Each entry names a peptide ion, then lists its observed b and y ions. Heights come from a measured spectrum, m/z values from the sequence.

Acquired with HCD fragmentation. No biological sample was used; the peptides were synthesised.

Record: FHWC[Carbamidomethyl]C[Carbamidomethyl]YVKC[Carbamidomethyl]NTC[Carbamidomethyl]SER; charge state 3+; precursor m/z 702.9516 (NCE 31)
(175.119,160) "y1"
(285.135,940) "b2"
(304.162,30) "y2"
(391.194,60) "y3"
(463.676,60) "y7^2+"
(471.214,140) "b3"
(527.724,160) "y8^2+"
(551.224,70) "y4"
(577.258,90) "y9^2+"
(631.245,30) "b4"
(652.272,120) "y5"
(738.805,100) "y11^2+"
(766.315,210) "y6"
(791.275,80) "b5"
(818.820,360) "y12^2+"
(911.860,1000) "y13^2+"
(926.345,480) "y7"
(954.339,120) "b6"
(1053.407,130) "b7"
(1054.440,370) "y8"
(1153.509,90) "y9"
(1476.603,30) "y11"

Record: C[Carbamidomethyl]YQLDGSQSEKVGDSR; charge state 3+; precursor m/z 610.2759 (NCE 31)
(175.119,50) "y1"
(262.151,960) "y2"
(324.101,390) "b2"
(331.185,20) "y6^2+"
(434.199,220) "y4"
(439.222,20) "y8^2+"
(452.160,390) "b3"
(503.252,30) "y9^2+"
(533.268,200) "y5"
(546.768,60) "y10^2+"
(565.244,40) "b4"
(575.278,570) "y11^2+"
(632.792,750) "y12^2+"
(661.363,130) "y6"
(689.334,1000) "y13^2+"
(753.363,710) "y14^2+"
(790.405,90) "y7"
(834.895,180) "y15^2+"
(877.437,180) "y8"
(1005.496,40) "y9"
(1149.549,40) "y11"
(1264.576,60) "y12"
(1377.661,10) "y13"

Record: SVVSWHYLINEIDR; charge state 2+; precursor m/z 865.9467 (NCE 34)
(175.119,410) "y1"
(187.108,620) "b2"
(286.176,190) "b3"
(290.146,50) "y2"
(373.208,150) "b4"
(403.230,110) "y3"
(532.273,60) "y4"
(559.287,20) "b5"
(586.807,340) "y9^2+"
(646.315,210) "y5"
(679.846,70) "y10^2+"
(696.346,110) "b6"
(723.362,80) "y11^2+"
(759.400,300) "y6"
(772.896,100) "y12^2+"
(859.410,90) "b7"
(872.484,620) "y7"
(972.494,50) "b8"
(1035.547,1000) "y8"
(1085.578,20) "b9"
(1172.606,700) "y9"
(1328.663,10) "b11"
(1358.685,150) "y10"
(1445.717,260) "y11"
(1544.786,70) "y12"

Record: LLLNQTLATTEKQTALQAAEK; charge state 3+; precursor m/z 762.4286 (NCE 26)
(147.113,20) "y1"
(227.175,630) "b2"
(276.155,30) "y2"
(340.259,90) "b3"
(347.193,30) "y3"
(418.230,50) "y4"
(454.302,40) "b4"
(544.309,20) "y10^2+"
(546.288,40) "y5"
(582.361,30) "b5"
(608.830,20) "y11^2+"
(659.372,100) "y6"
(683.409,20) "b6"
(709.878,80) "y13^2+"
(730.409,100) "y7"
(745.396,200) "y14^2+"
(801.938,190) "y15^2+"
(831.457,70) "y8"
(852.462,390) "y16^2+"
(916.492,300) "y17^2+"
(959.516,60) "y9"
(973.513,730) "y18^2+"
(1030.055,1000) "y19^2+"
(1086.597,90) "y20^2+"
(1087.611,100) "y10"
(1216.653,20) "y11"
(1317.701,10) "y12"
(1418.749,30) "y13"
(1489.786,30) "y14"

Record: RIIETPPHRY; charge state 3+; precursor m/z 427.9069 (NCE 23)
(256.663,30) "b4^2+"
(270.192,20) "b2"
(286.651,50) "y4^2+"
(307.187,50) "b5^2+"
(335.177,1000) "y5^2+"
(338.182,20) "y2"
(355.713,20) "b6^2+"
(383.277,70) "b3"
(385.701,140) "y6^2+"
(475.241,100) "y3"
(512.319,360) "b4"
(572.294,570) "y4"
(613.367,560) "b5"
(669.347,200) "y5"
(770.394,10) "y6"

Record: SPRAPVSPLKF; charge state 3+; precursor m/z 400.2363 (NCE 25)
(166.086,70) "y1"
(185.092,80) "b2"
(206.619,100) "b4^2+"
(252.663,650) "y4^2+"
(255.145,930) "b5^2+"
(294.181,500) "y2"
(296.179,290) "y5^2+"
(304.679,230) "b6^2+"
(341.193,40) "b3"
(348.195,310) "b7^2+"
(394.239,260) "y7^2+"
(396.722,30) "b8^2+"
(407.265,180) "y3"
(412.230,800) "b4"
(504.318,1000) "y4"
(507.808,40) "y9^2+"
(509.283,50) "b5"
(517.311,30) "b10^2+"
(556.335,70) "y10^2+"
(591.350,900) "y5"
(608.352,850) "b6"
(690.419,60) "y6"
(695.383,230) "b7"
(905.520,30) "b9"

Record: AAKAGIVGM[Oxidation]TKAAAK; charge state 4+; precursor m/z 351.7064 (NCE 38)
(143.081,370) "b2"
(147.113,1000) "y1"
(197.127,50) "y6^3+"
(218.150,570) "y2"
(244.663,30) "y5^2+"
(271.176,310) "b3"
(289.187,430) "y3"
(295.187,150) "y6^2+"
(342.214,340) "b4"
(360.224,990) "y4"
(368.705,120) "y7^2+"
(397.215,470) "y8^2+"
(399.235,880) "b5"
(408.226,30) "b9^2+"
(446.750,100) "y9^2+"
(488.319,440) "y5"
(512.319,310) "b6"
(589.367,510) "y6"
(736.402,30) "y7"
(793.424,170) "y8"
(892.492,60) "y9"

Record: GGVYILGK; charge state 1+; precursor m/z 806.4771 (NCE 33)
(147.113,80) "y1"
(204.134,320) "y2"
(214.119,500) "b3"
(317.218,700) "y3"
(377.182,1000) "b4"
(430.302,300) "y4"
(490.266,630) "b5"
(593.366,170) "y5"
(603.350,90) "b6"
(660.372,30) "b7"
(692.434,10) "y6"

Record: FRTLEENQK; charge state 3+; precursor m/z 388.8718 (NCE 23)
(147.113,520) "y1"
(203.116,90) "b3^2+"
(259.658,80) "b4^2+"
(275.171,100) "y2"
(304.177,190) "b2"
(324.179,320) "b5^2+"
(405.224,1000) "b3"
(445.722,50) "b7^2+"
(509.270,330) "y8^2+"
(518.257,760) "y4"
(518.309,650) "b4"
(647.299,590) "y5"
(776.394,40) "b6"

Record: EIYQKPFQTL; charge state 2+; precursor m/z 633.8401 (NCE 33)
(132.102,375) "y1"
(233.150,812) "y2"
(243.134,594) "b2"
(361.208,125) "y3"
(406.197,62) "b3"
(534.256,62) "b4"
(605.329,1000) "y5"
(733.424,812) "y6"
(861.483,188) "y7"
(906.472,62) "b7"
(1024.546,500) "y8"
(1034.531,62) "b8"